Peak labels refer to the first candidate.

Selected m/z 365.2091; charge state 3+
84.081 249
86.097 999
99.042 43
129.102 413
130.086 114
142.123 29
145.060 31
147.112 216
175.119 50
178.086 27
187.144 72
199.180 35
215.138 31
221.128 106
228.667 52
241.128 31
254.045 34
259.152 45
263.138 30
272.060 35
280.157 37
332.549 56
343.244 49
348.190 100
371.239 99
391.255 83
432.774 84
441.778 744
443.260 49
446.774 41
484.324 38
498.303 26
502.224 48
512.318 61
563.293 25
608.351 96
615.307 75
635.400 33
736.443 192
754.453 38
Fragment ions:
y1 +K	147.11
b2 +LT	215.14
b3 +R	371.24
b4 +I	484.32
y1-18	129.10
y1-17	130.09
y5-98	512.32
y7-98^2+	391.26
y8-98^2+	441.78
a2	187.14
a3	343.24
precursor-98^3+	332.55
imm(K-17)	84.08
imm(L/I)	86.10
Putative peptide: LTRIPS(ph)AKK 0.99
Modifications: phosphorylation on S6; Monoisotopic mass: 1092.6056 Da; Precursor mass error: -0.2 ppm; Backbone bonds with an ion: 4 of 8; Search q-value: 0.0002; Observed mass: 1092.605 Da

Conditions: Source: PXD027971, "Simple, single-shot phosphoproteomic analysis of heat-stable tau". The study covers Macaca mulatta and Rattus norvegicus. The study develops an antibody-free, single-shot LC-MS/MS method to profile phosphorylation across the whole heat-stable tau protein, first in young versus aged rat frontal cortex and then in rhesus macaque prefrontal cortex. Macaques of different ages, young (<18 years) and aged (>18 years), including an aged animal with known low tau phosphorylation, were analysed. Each sample was run as total lysate and after TiO2 phosphopeptide enrichment, using either DTT or TCEP reduction. Recorded for this sample: material: dorsolateral prefrontal cortex; time: 25.3 years of age; age group: aged; extract: heat-stable fraction, TiO2 phosphopeptide enrichment. Protein cleavage by trypsin. These spectra were measured on Q Exactive.